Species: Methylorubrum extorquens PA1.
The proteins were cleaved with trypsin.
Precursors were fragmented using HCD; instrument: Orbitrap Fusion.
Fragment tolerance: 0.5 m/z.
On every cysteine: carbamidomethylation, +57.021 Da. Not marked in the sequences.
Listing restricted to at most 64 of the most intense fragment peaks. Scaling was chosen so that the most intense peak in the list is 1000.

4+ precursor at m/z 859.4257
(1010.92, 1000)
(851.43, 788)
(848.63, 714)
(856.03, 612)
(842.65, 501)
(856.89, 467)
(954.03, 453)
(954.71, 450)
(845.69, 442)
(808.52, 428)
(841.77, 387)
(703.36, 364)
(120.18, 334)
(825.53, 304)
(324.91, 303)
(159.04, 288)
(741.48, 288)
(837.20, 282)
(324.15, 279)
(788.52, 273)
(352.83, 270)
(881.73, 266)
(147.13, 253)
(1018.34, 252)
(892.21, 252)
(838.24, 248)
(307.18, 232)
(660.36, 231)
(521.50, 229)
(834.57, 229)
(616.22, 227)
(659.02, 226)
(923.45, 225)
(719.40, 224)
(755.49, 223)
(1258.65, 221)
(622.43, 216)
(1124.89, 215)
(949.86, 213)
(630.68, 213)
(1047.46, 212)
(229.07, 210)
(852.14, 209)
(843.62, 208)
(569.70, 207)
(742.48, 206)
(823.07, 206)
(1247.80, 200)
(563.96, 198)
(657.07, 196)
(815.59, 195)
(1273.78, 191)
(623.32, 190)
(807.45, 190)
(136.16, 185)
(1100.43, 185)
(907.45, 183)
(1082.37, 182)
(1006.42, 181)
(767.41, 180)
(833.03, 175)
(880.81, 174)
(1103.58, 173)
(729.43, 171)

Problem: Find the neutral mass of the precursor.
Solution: In daltons, 3433.674, from (m/z − 1.00728) × 4.

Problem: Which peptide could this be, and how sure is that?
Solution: WHPDIPMVATVKPGDDFIVETYDWTGGFIK, near certain

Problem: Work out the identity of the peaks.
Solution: y1 (147.13), y5 (521.50), y6 (622.43), y7 (808.52), y8 (923.45), y11^2 (659.02), b2 (324.15), b9 (1047.46), b15^2 (823.07), b16^2 (880.81), b18^2 (1010.92), b20^2 (1124.89), b11 or b22-18^2 (1247.80), imm F (120.18), imm Y (136.16), imm W (159.04)